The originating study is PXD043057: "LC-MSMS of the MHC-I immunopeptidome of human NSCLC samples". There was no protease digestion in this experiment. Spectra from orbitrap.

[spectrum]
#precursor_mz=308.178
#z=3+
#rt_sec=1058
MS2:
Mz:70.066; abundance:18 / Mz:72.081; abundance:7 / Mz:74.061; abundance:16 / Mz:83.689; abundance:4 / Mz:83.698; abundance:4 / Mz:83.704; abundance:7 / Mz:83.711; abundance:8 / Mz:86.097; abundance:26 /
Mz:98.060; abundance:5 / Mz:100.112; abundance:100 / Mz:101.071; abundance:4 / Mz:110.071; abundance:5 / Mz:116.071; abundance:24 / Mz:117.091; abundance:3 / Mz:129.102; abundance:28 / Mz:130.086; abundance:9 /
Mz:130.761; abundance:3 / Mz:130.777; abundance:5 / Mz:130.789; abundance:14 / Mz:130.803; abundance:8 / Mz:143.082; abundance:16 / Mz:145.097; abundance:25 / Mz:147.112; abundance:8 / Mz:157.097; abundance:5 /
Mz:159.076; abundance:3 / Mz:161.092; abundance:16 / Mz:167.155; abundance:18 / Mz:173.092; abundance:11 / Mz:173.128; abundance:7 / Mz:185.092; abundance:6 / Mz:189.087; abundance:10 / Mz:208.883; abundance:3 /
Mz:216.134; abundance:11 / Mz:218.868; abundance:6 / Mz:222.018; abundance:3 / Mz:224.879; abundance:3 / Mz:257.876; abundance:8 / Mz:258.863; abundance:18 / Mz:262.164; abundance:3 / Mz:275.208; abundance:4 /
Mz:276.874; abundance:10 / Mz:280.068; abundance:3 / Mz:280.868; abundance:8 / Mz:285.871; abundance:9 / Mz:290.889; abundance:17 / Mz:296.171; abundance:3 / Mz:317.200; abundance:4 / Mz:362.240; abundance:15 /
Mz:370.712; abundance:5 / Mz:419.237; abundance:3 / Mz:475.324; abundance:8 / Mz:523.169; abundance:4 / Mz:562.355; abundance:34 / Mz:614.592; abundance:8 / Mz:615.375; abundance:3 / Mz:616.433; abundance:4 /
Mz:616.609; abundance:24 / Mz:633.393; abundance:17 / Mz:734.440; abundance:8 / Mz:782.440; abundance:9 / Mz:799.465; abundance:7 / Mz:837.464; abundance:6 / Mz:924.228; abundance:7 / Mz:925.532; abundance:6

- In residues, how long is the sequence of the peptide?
  Residue count: 9.

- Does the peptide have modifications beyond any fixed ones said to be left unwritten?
  None to report.

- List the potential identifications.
  STTASLSKK
Posterior probability: 98%

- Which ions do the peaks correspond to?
  562.355 y5, 129.102 y1-H2O, 86.097 Imm-L/I, 633.393 y6, 161.092 a2, 74.061 y1^2, 362.240 y3, 189.087 b2, 130.086 y1-NH3, 734.440 y7, 147.112 y1, 475.324 y4, 317.200 y6^2, 275.208 y2